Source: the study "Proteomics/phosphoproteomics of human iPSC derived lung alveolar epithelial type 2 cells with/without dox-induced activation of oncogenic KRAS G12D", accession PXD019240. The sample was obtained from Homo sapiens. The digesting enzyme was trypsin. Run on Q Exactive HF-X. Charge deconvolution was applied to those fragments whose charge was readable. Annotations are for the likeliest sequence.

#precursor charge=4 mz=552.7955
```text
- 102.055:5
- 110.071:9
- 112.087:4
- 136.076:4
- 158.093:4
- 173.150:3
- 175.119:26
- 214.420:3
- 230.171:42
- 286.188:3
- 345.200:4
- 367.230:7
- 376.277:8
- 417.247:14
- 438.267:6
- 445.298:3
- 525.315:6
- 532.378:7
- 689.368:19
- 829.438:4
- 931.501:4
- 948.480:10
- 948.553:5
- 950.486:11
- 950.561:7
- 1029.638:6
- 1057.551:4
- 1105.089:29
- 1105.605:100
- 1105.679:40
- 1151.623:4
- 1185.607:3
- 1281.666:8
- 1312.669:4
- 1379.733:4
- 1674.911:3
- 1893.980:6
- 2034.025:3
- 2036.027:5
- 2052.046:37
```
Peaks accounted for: {"y1 +R": 175.119, "y7": 1151.623, "y9 +VE": 1379.733, "b5": 829.438, "b7 +VE": 1057.551, "b8 +Q": 1185.607, "y1-17": 158.093, "imm(E)": 102.055, "imm(R-17)": 112.087, "intact tag": 230.171}
Sequence: (tmt)-GQREEVEQMK(tmt)SC(cam)LR
Probability: 0.90
Modifications: a TMT 6/10/11-plex tag on the N-terminus, a TMT 6/10/11-plex tag on K10 and carbamidomethylation on C12 | Calculated monoisotopic mass: 2207.1557 Da | Mass error: -1.2 ppm | Intensity explained: 21% | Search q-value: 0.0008 | From protein: Hsp70-binding protein 1 (HSPBP1, Q9NZL4) | Protein positions: 85-98 | Precursor neutral mass: 2207.153 Da | Order not fixed by the main ion series: G1-E5, V6-E7, M9-L13